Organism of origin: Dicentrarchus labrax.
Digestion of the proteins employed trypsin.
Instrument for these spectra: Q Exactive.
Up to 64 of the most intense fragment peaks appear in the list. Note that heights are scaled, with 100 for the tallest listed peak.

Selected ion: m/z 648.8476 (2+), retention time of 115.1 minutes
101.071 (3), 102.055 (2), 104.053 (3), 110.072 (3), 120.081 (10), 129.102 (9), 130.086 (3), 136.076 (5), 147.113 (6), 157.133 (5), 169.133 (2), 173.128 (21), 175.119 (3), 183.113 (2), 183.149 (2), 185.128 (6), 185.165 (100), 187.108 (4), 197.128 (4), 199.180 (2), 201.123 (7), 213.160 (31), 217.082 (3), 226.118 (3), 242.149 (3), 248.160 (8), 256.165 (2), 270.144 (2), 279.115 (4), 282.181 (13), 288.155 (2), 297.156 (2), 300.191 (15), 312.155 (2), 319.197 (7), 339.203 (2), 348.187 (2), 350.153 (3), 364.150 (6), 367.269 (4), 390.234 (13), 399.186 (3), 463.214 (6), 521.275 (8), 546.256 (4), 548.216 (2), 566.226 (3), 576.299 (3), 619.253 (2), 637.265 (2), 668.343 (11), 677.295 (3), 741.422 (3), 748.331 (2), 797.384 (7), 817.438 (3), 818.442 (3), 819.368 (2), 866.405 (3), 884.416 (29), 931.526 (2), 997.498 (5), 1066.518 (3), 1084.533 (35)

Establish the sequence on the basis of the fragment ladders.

Since the precursor at m/z 648.8476 has charge 2+, its neutral mass is 1295.681 Da.

y-ion ladder, read starting at the C-terminus, from H2O plus a proton (19.018):
y1 147.113: +128.095 = K
y2 248.160: +101.047 = T
y3 319.197: +71.037 = A
y4 390.234: +71.037 = A
y5 521.275: +131.041 = M
y6 668.343: +147.068 = F
y7 797.384: +129.041 = E
y8 884.416: +87.032 = S
y9 997.498: +113.082 = L/I
y10 1084.533: +87.035 = S
Remainder from the last y ion to MH+: 212.15 = a gap (could be L/I + V, in either order)

b series, N-terminal end first, starting from the mass of a proton (1.007):
b2 213.160: +212.153 = a gap (could be L/I + V, in either order)
b3 300.191: +87.031 = S

Partial sequence: <gap 212.153>SLSEFMAATK. L = Leu or Ile.

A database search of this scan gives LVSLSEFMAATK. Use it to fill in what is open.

LV weighs 212.152, for the gap of 212.153.
The peptide's calculated mass is 1295.680 Da.

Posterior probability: 0.99
Annotated peaks:
  102.055 imm. E
  104.053 imm. M
  120.081 imm. F
  129.102 y1-H2O
  130.086 y1-NH3
  147.113 y1
  173.128 int(SL-CO)
  183.113 int(SL-H2O)
  185.165 a2
  187.108 int(VS)
  201.123 int(SL)
  213.160 b2
  217.082 int(SE)
  248.160 y2
  270.144 int(SLS-H2O)
  279.115 int(FM)
  282.181 b3-H2O
  288.155 int(SLS)
  300.191 b3
  319.197 y3
  350.153 int(FMA)
  364.150 int(SEF)
  390.234 y4
  521.275 y5
  668.343 y6
  797.384 y7
  866.405 y8-H2O
  884.416 y8
  997.498 y9
  1066.518 y10-H2O
  1084.533 y10
Likely interfering peptide: IAAATIGNANILLQIDNSK [z=3] - b2 185.128, b3 256.165, y3 348.187, y4 463.214, y5 576.299, y7 817.438